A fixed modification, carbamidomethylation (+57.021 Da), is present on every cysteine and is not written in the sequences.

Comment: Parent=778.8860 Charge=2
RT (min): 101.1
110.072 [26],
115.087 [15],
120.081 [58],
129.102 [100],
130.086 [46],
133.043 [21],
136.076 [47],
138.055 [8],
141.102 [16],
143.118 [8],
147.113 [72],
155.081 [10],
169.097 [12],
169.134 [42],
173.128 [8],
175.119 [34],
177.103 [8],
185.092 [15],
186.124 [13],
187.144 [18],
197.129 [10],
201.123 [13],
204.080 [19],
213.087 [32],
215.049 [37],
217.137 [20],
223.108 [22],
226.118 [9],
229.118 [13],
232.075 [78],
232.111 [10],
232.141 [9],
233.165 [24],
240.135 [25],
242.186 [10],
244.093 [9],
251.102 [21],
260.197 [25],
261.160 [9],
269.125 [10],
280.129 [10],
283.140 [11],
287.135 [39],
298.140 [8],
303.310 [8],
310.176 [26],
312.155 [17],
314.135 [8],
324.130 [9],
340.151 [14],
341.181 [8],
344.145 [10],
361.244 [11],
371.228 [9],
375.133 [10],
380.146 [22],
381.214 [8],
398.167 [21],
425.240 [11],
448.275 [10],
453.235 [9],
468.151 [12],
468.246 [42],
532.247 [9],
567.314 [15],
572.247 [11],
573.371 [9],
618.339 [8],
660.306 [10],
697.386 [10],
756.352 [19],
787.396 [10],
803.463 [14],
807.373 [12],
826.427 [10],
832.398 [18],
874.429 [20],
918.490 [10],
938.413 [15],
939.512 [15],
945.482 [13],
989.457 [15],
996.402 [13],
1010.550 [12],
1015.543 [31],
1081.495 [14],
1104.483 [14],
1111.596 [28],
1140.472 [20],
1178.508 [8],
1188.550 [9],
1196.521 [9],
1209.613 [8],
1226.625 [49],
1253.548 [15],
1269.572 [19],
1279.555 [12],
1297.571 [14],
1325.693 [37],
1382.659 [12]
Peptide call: ACVDTALENLSTLK, carrying a sodium ion in place of a proton (+21.982 Da) at an undetermined site
Estimated confidence: 90%
Protein's organism: Mus musculus | Measured neutral mass: 1555.757 Da
Fragment assignments:
* 147.11 = y1
* 260.20 = y2
* 361.24 = y3
* 448.28 = y4
* 826.43 = y7
* 939.51 = y8
* 1010.55 = y9
* 1111.60 = y10
* 1226.63 = y11
* 1325.69 = y12
* 232.08 = b2
* 996.40 = b9
* 1196.52 = b11
* 1297.57 = b12
* 129.10 = y1-18
* 130.09 = y1-17
* 242.19 = y2-18
* 1178.51 = b11-18
* 1279.56 = b12-18
* 204.08 = a2
* 1269.57 = a12
* 375.13 = internal-CVD
* 133.04 = immonium C(cam)

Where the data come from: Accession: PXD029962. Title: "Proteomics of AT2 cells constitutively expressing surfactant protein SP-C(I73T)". The sample is from Mus musculus. Sample details: strain: C57BL/6J; material: isolated lung alveolar type 2 cells; genotype: Sftpc I73T knock-in with Emc3 deletion in AT2 cells (I73T/CreERT;Emc3 flox/flox). The protease used was trypsin. Peptides were fragmented with HCD and the spectra were recorded on Q Exactive HF.